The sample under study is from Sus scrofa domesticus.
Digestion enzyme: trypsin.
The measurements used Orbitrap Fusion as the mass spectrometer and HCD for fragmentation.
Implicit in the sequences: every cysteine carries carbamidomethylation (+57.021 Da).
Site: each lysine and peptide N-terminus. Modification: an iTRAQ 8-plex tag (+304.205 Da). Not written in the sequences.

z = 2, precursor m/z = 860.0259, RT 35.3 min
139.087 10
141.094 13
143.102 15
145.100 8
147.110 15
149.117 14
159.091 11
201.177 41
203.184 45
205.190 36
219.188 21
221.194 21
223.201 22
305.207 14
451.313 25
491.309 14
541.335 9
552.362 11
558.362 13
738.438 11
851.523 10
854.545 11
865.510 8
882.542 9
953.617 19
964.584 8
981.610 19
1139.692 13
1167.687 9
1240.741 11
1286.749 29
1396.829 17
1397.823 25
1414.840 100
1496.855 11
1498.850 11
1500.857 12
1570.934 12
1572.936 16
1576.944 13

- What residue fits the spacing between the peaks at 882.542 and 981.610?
  The interval measures 99.068 and matches valine (V), residue mass 99.068.

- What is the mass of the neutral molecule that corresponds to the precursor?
  1718.037 Da, calculated as (m/z − 1.00728) × 2.

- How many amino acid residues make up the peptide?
  9 residues in total.

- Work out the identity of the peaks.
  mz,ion
451.313,y1
552.362,y2
738.438,y3
558.362,b2
882.542,b5
981.610,b6
491.309,b6²⁺
1167.687,b7
541.335,b2-NH3
865.510,b5-NH3
964.584,b6-NH3
854.545,a5
953.617,a6
1139.692,a7
851.523,precursor-NH3²⁺
159.091,imm W

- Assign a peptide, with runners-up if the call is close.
  PRPQVVWTK
Reliability: 99%

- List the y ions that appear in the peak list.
  y1, y2 and y3.

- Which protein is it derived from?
  Myosin-binding protein C, fast-type (MYBPC2, A0A5G2QJC1), residues 968 to 976; number of other genes with the same peptide: 9.

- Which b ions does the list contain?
  b2, b5, b6 and b7.